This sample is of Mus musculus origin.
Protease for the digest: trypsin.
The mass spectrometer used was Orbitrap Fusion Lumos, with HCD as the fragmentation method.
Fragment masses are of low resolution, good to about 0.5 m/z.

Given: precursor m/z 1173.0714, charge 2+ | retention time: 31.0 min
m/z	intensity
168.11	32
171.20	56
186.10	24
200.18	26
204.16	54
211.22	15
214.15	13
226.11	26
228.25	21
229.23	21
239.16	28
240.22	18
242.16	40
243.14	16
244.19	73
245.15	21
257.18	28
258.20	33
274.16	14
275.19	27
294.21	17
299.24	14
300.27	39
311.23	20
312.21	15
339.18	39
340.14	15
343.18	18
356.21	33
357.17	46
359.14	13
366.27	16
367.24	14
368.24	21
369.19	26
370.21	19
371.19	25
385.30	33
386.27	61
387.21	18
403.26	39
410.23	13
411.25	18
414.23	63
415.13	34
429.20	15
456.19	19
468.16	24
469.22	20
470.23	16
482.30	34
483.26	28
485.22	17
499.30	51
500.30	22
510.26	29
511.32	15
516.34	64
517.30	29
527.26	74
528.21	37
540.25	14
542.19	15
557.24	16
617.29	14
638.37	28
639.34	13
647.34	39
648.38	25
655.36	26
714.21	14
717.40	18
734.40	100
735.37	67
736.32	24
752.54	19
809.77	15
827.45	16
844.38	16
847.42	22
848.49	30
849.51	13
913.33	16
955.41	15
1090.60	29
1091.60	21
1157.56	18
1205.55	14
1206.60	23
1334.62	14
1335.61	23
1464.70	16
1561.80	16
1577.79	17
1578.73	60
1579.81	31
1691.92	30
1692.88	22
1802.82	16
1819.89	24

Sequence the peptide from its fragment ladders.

Precursor: m/z 1173.0714; charge: 2+; neutral mass: 2344.128 Da.

y series, C-terminal end first, starting from the mass of water plus a proton (19.018):
y2 275.19: +256.17 = maybe K/Q + K/Q
y3 403.26: +128.07 = K/Q
y4 516.34: +113.08 = L/I
y5 647.34: +131.00 = M
y6 734.40: +87.06 = S
y7 847.42: +113.02 = L/I
y9 1090.60: +243.18 = possibly D + K/Q, or E + N, or G + W, or R + S
y10 1205.55: +114.95 = D
y11 1334.62: +129.07 = E
y13 1577.79: +243.17 = possibly D + K/Q, or E + N, or G + W, or R + S
Last y ion to whole peptide (MH+): 767.35 = an unread stretch

Reading from the N-terminal end, the b series starts at a proton (1.007):
b2 171.20: +170.19 = possibly A + V, or G + L/I
b3 300.27: +129.07 = E
b4 414.23: +113.96 = N
b5 527.26: +113.03 = L/I
b6 655.36: +128.10 = K/Q

The complement of y 1577.79 lies 112.99 from b 655.36: L/I

Reading, N- to C-terminus: [170.19 Da]ENL(K/Q)L[243.17 Da]ED[243.18 Da]LSML(K/Q)[256.17 Da] (unresolved stretches are given as masses). Mass does not tell L from I, so L stands for either.

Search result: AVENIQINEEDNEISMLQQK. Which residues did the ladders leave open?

170.19 Da is AV, whose residues add up to 170.106.
243.17 Da is NE, whose residues add up to 243.086.
243.18 Da is NE, whose residues add up to 243.086.
256.17 Da is QK, whose residues add up to 256.154.
Whole peptide: calculated 2344.122 Da, measured 2344.128.

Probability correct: 99%
Assigned peaks: 171.20 [b(2)], 257.18 [y(2)-H2O], 258.20 [y(2)-NH3], 275.19 [y(2)], 300.27 [b(3)], 385.30 [y(3)-H2O], 386.27 [a(4) or y(3)-NH3], 403.26 [y(3)], 414.23 [b(4)], 499.30 [a(5) or y(4)-NH3], 510.26 [b(5)-NH3], 516.34 [y(4)], 517.30 [y(4) 13C], 527.26 [b(5)], 638.37 [b(6)-NH3], 639.34 [b(6)-NH3 13C], 647.34 [y(5)], 655.36 [b(6)], 717.40 [y(6)-NH3], 734.40 [y(6)], 847.42 [y(7)], 1090.60 [y(9)], 1091.60 [y(9) 13C], 1205.55 [y(10)], 1334.62 [y(11)], 1577.79 [y(13)]